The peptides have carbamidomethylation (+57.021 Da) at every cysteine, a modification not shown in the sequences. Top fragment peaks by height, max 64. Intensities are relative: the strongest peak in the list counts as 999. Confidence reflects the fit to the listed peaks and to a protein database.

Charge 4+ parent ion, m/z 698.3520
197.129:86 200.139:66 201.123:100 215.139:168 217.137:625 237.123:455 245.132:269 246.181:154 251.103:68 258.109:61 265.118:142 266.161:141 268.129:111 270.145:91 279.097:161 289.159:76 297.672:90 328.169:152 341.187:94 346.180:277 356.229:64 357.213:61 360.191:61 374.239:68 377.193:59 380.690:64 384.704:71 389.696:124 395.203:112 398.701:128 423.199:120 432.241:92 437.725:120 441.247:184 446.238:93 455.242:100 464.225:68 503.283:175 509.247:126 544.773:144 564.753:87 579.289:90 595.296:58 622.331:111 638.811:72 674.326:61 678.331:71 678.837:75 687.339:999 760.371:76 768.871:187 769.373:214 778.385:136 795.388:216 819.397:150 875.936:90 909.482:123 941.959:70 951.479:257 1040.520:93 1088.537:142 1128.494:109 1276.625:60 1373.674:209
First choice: HKENLSSIMITYPSTHGVYEEQVK, 99%
Modifications: none
Chemical formula: C123H192N32O40S
Calculated monoisotopic mass: 2789.3694 Da
Mass error: +3.4 ppm
Backbone bonds with an ion: 19 of 23
Taxon: Vibrio anguillarum
Neutral mass: 2789.379 Da
Residues whose order the peaks leave open: H1-K2, G17-V18, Y19-E20, V23-K24
Fragment matches:
m/z 197.129: internal IT-18
m/z 201.123: internal LS
m/z 215.139: internal IT
m/z 217.137: internal IM-28
m/z 237.123: b6(3+)
m/z 245.132: internal IM
m/z 246.181: y2
m/z 258.109: internal EQ
m/z 265.118: internal TY
m/z 266.161: b2
m/z 346.180: b6-18(2+)
m/z 356.229: y3-18
m/z 357.213: y3-17
m/z 374.239: y3
m/z 377.193: b3-18
m/z 389.696: b7-18(2+)
m/z 395.203: b3
m/z 398.701: b7(2+)
m/z 423.199: internal PSTH
m/z 446.238: b8-18(2+)
m/z 455.242: b8(2+)
m/z 503.283: y4
m/z 509.247: b4
m/z 544.773: y9(2+)
m/z 579.289: internal PSTHGV
m/z 595.296: y10(2+)
m/z 622.331: b5
m/z 638.811: y11(2+)
m/z 678.331: y12-18(2+)
m/z 678.837: y12-18(2+)+i
m/z 687.339: y12(2+)
m/z 768.871: y13(2+)
m/z 769.373: y13(2+)+i
m/z 778.385: b7-18
m/z 795.388: y6
m/z 819.397: y14(2+)
m/z 875.936: y15(2+)
m/z 909.482: b8
m/z 951.479: y8
m/z 1040.520: b9
m/z 1088.537: y9
m/z 1276.625: y11
m/z 1373.674: y12

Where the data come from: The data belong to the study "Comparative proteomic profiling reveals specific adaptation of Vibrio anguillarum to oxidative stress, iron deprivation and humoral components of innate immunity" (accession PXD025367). Source species: Vibrio anguillarum. Cultures in LB with 2% salt (LBs20) at 25°C harvested at several OD600 values or grown in M9va with salmon serum; pellet and secretome separated, bead homogenization, TCA precipitation, trypsin digestion, nanoLC-MS/MS on Ultimate 3000 with Q Exactive. Digestion enzyme: trypsin. The peptide ions were fragmented by HCD; the mass spectrometer was Q Exactive.